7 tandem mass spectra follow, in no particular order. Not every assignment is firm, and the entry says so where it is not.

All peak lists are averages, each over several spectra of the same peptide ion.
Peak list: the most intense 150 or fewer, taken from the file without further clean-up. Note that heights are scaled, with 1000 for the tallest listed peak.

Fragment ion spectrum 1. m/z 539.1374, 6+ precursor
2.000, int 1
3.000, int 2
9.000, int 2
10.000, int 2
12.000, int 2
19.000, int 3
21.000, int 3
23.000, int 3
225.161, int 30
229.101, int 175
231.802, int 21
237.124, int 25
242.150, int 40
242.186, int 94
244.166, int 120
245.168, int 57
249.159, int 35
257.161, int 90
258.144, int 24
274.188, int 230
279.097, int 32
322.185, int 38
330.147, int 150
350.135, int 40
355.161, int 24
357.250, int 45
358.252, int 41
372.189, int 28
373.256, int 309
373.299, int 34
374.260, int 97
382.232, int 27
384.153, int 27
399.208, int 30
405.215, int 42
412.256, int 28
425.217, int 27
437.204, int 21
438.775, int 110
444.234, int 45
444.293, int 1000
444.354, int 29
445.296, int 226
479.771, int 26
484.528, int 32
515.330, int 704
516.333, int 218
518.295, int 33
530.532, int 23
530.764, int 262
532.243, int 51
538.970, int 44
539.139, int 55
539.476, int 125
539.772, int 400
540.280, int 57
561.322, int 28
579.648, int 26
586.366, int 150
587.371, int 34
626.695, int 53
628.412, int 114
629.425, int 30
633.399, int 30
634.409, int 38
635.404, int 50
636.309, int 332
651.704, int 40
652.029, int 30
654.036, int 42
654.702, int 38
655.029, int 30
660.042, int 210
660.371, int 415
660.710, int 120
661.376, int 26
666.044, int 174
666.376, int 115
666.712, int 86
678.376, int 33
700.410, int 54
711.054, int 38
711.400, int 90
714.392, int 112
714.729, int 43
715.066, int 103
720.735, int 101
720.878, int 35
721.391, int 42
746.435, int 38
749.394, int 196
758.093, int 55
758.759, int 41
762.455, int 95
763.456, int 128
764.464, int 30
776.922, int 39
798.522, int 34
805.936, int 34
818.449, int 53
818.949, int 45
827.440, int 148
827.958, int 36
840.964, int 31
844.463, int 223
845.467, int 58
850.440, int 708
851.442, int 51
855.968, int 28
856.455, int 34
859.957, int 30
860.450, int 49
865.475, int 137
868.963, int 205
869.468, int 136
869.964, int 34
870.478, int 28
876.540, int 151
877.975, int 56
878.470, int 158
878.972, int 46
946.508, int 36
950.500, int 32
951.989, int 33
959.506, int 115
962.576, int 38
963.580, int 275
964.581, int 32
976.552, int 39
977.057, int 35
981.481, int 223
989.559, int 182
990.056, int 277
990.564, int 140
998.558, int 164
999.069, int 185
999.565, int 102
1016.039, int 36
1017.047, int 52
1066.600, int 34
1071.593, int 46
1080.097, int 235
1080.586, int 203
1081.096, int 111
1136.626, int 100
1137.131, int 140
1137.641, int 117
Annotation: 274.188 is y2 | 373.256 is y3 | 444.293 is y4 | 515.330 is y5 | 586.366 is y6 | 479.771 is y10 2+ | 242.186 is b2 | 678.376 is b6 | 840.964 is b15 2+ | 998.558 is b18 2+ | 666.044 is b18 3+ | 1080.097 is b19 2+ | 1136.626 is b20 2+ | 758.093 is b20 3+ | 257.161 is y2-NH3 | 827.440 is y9-H2O | 225.161 is b2-NH3 | 660.371 is b6-H2O | 989.559 is b18-H2O 2+ | 990.056 is b18-NH3 2+ | 539.139 is precursor 6+ | 242.150 is internal AAV | 258.144 is internal LGS | 374.260 is y3 13C | 445.296 is y4 13C | 516.333 is y5 13C | 587.371 is y6 13C | 661.376 is b6-H2O 13C | 666.376 is b18 3+ 13C | 666.712 is b18 3+ 13C2 | 990.564 is b18-NH3 2+ 13C | 999.069 is b18 2+ 13C | 999.565 is b18 2+ 13C2 | 1080.586 is b19 2+ 13C | 1081.096 is b19 2+ 13C2 | 1137.131 is b20 2+ 13C | 1137.641 is b20 2+ 13C2
First choice: KIPAHMIIIASHRPDITTYLLGSN[Deamidated]AAAVVR (prob. 90%)
Chemical formula: C145H241N41O40S
Bond coverage: 11 of 29

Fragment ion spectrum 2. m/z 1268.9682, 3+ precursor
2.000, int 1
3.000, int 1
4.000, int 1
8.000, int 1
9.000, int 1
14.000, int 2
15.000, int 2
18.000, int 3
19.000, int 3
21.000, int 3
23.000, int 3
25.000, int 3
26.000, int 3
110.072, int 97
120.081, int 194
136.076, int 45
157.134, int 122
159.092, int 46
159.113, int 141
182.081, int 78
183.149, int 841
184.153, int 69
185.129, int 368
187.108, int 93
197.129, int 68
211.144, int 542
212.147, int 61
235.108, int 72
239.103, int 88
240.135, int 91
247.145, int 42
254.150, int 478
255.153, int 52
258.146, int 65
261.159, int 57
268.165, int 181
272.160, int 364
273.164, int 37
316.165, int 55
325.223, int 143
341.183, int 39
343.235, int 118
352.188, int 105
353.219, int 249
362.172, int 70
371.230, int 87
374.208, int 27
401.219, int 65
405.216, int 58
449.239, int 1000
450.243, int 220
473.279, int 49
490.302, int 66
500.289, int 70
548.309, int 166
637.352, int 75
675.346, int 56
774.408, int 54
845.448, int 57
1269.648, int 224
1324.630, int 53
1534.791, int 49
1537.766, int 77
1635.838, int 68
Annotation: 182.081 is y1 | 239.103 is y2 | 352.188 is y3 | 449.239 is y4 | 548.309 is y5 | 185.129 is b2 | 272.160 is b3 | 371.230 is b4 | 254.150 is b3-H2O | 353.219 is b4-H2O | 500.289 is b5-H2O | 157.134 is a2 | 343.235 is a4 | 159.113 is internal SV-CO | 183.149 is internal PI-CO | 187.108 is internal SV | 197.129 is internal VP | 211.144 is internal PI | 235.108 is internal FS | 240.135 is internal ASV-H2O | 247.145 is internal VF | 258.146 is internal ASV | 268.165 is internal PIG | 401.219 is internal GMVI | 405.216 is internal ASVF | 110.072 is Imm-H | 120.081 is Imm-F | 136.076 is Imm-Y | 159.092 is Imm-W | 184.153 is internal PI-CO 13C | 212.147 is internal PI 13C | 255.153 is b3-H2O 13C | 273.164 is b3 13C | 450.243 is y4 13C
First choice: LASVFSSTGTGGGQEQTITSTWTTLAHHGMVIVPIGY (prob. 60%); or something else (prob. 40%)

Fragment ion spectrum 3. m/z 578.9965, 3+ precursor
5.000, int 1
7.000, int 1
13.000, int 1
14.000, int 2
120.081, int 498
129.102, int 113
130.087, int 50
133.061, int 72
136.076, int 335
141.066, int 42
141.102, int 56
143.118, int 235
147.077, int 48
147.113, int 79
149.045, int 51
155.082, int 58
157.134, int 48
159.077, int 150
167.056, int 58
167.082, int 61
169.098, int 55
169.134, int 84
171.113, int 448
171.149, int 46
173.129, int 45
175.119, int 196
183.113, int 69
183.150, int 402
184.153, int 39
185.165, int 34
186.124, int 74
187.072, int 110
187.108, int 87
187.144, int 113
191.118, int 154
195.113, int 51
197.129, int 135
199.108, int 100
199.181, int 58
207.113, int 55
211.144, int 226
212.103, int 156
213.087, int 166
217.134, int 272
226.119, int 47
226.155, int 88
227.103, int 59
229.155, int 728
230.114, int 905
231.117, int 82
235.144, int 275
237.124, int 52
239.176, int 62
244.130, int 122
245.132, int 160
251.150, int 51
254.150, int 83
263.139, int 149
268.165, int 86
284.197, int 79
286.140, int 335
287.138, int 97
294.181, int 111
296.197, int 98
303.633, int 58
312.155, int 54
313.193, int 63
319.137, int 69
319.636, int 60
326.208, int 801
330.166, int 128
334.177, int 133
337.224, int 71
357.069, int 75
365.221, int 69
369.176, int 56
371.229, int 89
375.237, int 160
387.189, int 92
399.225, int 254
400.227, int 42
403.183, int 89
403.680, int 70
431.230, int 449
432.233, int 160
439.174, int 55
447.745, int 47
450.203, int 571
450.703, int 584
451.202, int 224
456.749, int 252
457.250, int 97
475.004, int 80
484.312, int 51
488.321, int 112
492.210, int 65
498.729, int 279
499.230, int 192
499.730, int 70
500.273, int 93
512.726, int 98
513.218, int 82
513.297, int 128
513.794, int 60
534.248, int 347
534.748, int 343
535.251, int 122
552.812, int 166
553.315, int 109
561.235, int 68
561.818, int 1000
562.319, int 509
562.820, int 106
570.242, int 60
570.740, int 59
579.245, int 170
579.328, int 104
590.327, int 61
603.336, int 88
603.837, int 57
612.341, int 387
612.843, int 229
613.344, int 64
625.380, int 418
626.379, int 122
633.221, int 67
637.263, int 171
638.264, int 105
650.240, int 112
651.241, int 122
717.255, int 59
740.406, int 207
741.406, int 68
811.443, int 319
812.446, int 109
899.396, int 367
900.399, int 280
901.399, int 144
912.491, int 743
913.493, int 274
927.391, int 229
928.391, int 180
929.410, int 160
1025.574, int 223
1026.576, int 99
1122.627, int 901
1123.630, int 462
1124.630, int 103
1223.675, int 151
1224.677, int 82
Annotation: 175.119 is y1 | 375.237 is y3 | 488.321 is y4 | 625.380 is y5 | 313.193 is y5 2+ | 740.406 is y6 | 811.443 is y7 | 912.491 is y8 | 456.749 is y8 2+ | 1025.574 is y9 | 1122.627 is y10 | 561.818 is y10 2+ | 1223.675 is y11 | 612.341 is y11 2+ | 171.113 is b2 | 284.197 is b3 | 399.225 is b4 | 447.745 is y8-H2O 2+ | 552.812 is y10-H2O 2+ | 603.336 is y11-H2O 2+ | 143.118 is a2 | 371.229 is a4 | 286.140 is internal GLD | 312.155 is internal DIT-H2O | 330.166 is internal DIT | 287.138 is internal GLD 13C | 400.227 is b4 13C | 457.250 is y8 2+ 13C | 553.315 is y10-H2O 2+ 13C | 562.319 is y10 2+ 13C | 562.820 is y10 2+ 13C2 | 603.837 is y11-H2O 2+ 13C | 612.843 is y11 2+ 13C | 613.344 is y11 2+ 13C2 | 626.379 is y5 13C | 741.406 is y6 13C | 812.446 is y7 13C | 913.493 is y8 13C | 1026.576 is y9 13C | 1123.630 is y10 13C | 1124.630 is y10 13C2 | 1224.677 is y11 13C
First choice: LGLDITPLTADHISLR (prob. 99%)
Chemical formula: C77H131N21O24
Bond coverage: 13 of 15

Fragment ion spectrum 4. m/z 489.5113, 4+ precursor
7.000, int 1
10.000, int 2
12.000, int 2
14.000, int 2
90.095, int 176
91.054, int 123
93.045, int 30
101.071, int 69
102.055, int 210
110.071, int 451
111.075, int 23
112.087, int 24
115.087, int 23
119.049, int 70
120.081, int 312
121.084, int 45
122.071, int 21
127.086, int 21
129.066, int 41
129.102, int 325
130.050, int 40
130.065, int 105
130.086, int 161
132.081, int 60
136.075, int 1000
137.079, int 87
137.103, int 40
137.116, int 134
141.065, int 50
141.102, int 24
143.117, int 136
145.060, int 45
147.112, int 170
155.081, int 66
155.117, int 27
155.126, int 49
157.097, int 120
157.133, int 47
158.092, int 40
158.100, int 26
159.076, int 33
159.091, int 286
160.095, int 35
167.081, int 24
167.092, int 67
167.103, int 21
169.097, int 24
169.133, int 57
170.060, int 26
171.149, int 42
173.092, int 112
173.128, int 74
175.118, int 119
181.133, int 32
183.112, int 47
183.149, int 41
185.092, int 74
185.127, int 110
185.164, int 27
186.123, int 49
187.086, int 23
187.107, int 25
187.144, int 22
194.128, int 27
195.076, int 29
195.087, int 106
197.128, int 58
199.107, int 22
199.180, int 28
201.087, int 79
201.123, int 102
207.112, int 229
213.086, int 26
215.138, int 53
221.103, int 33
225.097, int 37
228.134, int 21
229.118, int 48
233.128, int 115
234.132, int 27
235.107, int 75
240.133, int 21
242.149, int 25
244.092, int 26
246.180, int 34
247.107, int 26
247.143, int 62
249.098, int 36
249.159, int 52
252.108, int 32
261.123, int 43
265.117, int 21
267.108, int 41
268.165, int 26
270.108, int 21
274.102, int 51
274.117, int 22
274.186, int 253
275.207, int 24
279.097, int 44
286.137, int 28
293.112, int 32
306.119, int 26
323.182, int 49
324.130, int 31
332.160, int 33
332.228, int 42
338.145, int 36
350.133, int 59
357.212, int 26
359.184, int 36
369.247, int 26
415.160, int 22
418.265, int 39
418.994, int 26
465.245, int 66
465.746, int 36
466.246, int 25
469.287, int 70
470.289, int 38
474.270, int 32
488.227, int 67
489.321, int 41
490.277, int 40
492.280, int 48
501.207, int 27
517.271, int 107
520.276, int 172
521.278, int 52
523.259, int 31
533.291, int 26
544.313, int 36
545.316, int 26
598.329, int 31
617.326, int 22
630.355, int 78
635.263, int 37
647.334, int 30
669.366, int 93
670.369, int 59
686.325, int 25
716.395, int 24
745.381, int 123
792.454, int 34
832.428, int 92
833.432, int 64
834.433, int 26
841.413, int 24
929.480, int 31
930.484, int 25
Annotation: 147.112 is y1 | 246.180 is y2 | 418.265 is y4 | 533.291 is y5 | 647.334 is y6 | 841.413 is y8 | 357.212 is b3 | 520.276 is b4 | 617.326 is b5 | 716.395 is b6 | 129.102 is y1-H2O | 130.086 is y1-NH3 | 201.123 is y4-NH3 2+ | 492.280 is a4 | 268.165 is internal PVA | 286.137 is internal VEG | 306.119 is internal EGH-H2O | 324.130 is internal EGH | 369.247 is internal VAVV | 102.055 is Imm-E | 110.071 is Imm-H | 136.075 is Imm-Y | 111.075 is Imm-H 13C | 137.079 is Imm-Y 13C | 521.278 is b4 13C
First choice: KVEYPVAVVEGHNN[Deamidated]ATVK (prob. 80%); or KVEYPVAVVEGHN[Deamidated]NATVK (prob. 10%)
Same sequence; the site is what is uncertain.

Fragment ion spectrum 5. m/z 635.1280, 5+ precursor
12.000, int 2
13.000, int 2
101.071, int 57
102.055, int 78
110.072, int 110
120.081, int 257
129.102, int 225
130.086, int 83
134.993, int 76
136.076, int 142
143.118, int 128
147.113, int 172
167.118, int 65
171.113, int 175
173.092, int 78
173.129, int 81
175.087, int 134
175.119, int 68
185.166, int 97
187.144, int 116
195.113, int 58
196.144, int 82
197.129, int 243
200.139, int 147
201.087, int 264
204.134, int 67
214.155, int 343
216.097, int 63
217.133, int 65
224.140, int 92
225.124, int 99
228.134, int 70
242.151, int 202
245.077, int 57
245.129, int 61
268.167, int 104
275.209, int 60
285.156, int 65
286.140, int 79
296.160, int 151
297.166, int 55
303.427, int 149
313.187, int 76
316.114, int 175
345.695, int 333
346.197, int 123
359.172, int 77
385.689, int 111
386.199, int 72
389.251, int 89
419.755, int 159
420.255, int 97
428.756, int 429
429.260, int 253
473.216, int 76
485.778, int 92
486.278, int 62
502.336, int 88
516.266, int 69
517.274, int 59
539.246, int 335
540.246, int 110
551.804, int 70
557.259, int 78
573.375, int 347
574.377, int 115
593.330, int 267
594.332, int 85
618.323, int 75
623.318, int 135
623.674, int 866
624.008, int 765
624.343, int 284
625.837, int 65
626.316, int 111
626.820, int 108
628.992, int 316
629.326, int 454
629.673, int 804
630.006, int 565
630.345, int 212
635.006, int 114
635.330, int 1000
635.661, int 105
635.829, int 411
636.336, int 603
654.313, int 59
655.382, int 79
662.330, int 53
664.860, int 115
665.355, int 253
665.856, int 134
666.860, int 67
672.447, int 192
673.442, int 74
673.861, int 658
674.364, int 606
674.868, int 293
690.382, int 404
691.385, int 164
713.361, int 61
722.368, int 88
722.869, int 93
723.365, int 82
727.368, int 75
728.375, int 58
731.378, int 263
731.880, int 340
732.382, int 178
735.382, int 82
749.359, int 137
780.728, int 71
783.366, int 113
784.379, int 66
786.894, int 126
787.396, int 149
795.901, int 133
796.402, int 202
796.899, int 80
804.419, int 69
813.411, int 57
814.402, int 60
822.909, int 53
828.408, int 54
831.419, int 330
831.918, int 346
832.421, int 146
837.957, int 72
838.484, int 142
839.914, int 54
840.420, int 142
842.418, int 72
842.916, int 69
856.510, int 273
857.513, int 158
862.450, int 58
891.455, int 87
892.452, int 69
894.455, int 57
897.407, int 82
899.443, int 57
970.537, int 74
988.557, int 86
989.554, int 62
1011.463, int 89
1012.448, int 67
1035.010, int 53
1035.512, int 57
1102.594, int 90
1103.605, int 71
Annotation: 147.113 is y1 | 593.330 is y5 | 690.382 is y6 | 345.695 is y6 2+ | 804.419 is y7 | 891.455 is y8 | 171.113 is b2 | 285.156 is b3 | 386.199 is b4 | 1035.010 is b18 2+ | 129.102 is y1-H2O | 130.086 is y1-NH3 | 787.396 is y7-NH3 | 143.118 is a2 | 102.055 is Imm-E | 110.072 is Imm-H | 120.081 is Imm-F | 136.076 is Imm-Y | 346.197 is y6 2+ 13C | 594.332 is y5 13C | 691.385 is y6 13C | 892.452 is y8 13C | 1035.512 is b18 2+ 13C
First choice: LGNTLTEPHFRDEKPFDAIVSNPPYSVK (prob. 90%)
Chemical formula: C144H219N37O44
Bond coverage: 9 of 27

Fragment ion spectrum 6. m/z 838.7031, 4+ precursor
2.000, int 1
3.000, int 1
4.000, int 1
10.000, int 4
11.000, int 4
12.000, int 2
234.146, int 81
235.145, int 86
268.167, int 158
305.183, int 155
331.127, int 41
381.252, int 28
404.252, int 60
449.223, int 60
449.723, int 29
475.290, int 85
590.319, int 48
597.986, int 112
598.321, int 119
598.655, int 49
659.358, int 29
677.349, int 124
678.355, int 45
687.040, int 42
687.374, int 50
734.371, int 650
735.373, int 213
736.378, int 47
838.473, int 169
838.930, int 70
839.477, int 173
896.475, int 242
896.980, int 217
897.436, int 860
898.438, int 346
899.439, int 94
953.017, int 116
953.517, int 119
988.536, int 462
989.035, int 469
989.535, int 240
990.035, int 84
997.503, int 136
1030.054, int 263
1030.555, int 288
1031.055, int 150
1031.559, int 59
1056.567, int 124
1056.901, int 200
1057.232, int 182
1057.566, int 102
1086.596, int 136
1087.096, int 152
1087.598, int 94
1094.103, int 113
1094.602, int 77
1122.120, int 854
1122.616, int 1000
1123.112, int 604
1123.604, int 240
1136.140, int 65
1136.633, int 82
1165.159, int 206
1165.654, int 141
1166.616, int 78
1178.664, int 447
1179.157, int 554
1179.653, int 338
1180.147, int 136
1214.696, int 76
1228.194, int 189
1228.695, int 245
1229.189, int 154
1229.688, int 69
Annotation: 234.146 is y2 | 305.183 is y3 | 404.252 is y4 | 475.290 is y5 | 590.319 is y6 | 677.349 is y7 | 734.371 is y8 | 897.436 is y9 | 449.223 is y9 2+ | 1166.616 is y12 | 1056.567 is y31 3+ | 953.017 is b18 2+ | 988.536 is b19 2+ | 659.358 is b19 3+ | 1122.120 is b22 2+ | 1178.664 is b23 2+ | 1228.194 is b24 2+ | 268.167 is internal PLG | 331.127 is internal GSDA | 381.252 is internal PLGI | 449.723 is y9 2+ 13C | 678.355 is y7 13C | 735.373 is y8 13C | 736.378 is y8 13C2 | 898.438 is y9 13C | 899.439 is y9 13C2 | 953.517 is b18 2+ 13C | 989.035 is b19 2+ 13C | 989.535 is b19 2+ 13C2 | 990.035 is b19 2+ 13C3 | 1056.901 is y31 3+ 13C | 1057.232 is y31 3+ 13C2 | 1057.566 is y31 3+ 13C3 | 1122.616 is b22 2+ 13C | 1123.112 is b22 2+ 13C2 | 1123.604 is b22 2+ 13C3 | 1179.157 is b23 2+ 13C | 1179.653 is b23 2+ 13C2 | 1180.147 is b23 2+ 13C3 | 1228.695 is b24 2+ 13C | 1229.189 is b24 2+ 13C2 | 1229.688 is b24 2+ 13C3
First choice: LAPAEDVRGALALVERNEAPLGIVYGSDAVASK (prob. 90%)
Chemical formula: C147H243N41O48
Bond coverage: 14 of 32

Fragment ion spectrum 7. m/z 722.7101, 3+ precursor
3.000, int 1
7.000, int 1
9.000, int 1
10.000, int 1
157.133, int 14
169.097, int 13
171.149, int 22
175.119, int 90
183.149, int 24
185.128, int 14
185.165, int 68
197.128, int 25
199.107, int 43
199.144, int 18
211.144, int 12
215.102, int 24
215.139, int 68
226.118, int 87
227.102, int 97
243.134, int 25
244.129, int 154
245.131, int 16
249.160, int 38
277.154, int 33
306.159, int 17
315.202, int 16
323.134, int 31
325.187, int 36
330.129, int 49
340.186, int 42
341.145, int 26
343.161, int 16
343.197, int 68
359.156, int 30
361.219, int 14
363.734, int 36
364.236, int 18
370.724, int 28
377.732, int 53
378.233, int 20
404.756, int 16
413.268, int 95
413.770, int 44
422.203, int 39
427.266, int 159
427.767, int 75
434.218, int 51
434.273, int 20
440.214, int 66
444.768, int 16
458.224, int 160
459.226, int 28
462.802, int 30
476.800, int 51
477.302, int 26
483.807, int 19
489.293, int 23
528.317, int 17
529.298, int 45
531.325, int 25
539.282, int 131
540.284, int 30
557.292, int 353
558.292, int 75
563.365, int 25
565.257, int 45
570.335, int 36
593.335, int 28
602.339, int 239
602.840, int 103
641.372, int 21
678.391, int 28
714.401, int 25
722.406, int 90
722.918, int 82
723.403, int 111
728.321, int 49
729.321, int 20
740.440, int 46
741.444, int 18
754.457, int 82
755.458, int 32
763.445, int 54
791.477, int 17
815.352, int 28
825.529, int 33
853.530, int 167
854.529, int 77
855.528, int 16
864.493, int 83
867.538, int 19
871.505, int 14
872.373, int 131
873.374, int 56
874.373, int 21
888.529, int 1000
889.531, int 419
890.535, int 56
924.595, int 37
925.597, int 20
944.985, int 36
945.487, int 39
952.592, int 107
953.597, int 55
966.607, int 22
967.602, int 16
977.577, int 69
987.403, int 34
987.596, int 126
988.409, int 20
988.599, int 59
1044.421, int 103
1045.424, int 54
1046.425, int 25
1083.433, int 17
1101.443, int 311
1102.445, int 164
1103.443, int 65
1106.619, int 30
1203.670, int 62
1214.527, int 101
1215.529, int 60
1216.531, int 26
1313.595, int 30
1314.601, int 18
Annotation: 175.119 is y1 | 306.159 is y2 | 434.218 is y4 | 565.257 is y5 | 728.321 is y6 | 815.352 is y7 | 872.373 is y8 | 987.403 is y9 | 1044.421 is y10 | 1101.443 is y11 | 1214.527 is y12 | 1313.595 is y13 | 570.335 is b5 | 641.372 is b6 | 754.457 is b7 | 377.732 is b7 2+ | 853.530 is b8 | 427.266 is b8 2+ | 952.592 is b9 | 476.800 is b9 2+ | 1083.433 is y11-H2O | 277.154 is b5-NH3 2+ | 825.529 is a8 | 924.595 is a9 | 343.161 is internal IGGD | 378.233 is b7 2+ 13C | 427.767 is b8 2+ 13C | 477.302 is b9 2+ 13C | 729.321 is y6 13C | 755.458 is b7 13C | 854.529 is b8 13C | 855.528 is b8 13C2 | 873.374 is y8 13C | 874.373 is y8 13C2 | 925.597 is a9 13C | 953.597 is b9 13C | 988.409 is y9 13C | 1045.424 is y10 13C | 1046.425 is y10 13C2 | 1102.445 is y11 13C | 1103.443 is y11 13C2 | 1215.529 is y12 13C | 1216.531 is y12 13C2 | 1314.601 is y13 13C
First choice: KRGIDALVVIGGDGSYMGAMR (prob. 99%)
Chemical formula: C92H156N28O28S2
Bond coverage: 15 of 20

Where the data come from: Organism of origin: Escherichia coli. MS2 fragmentation method: HCD.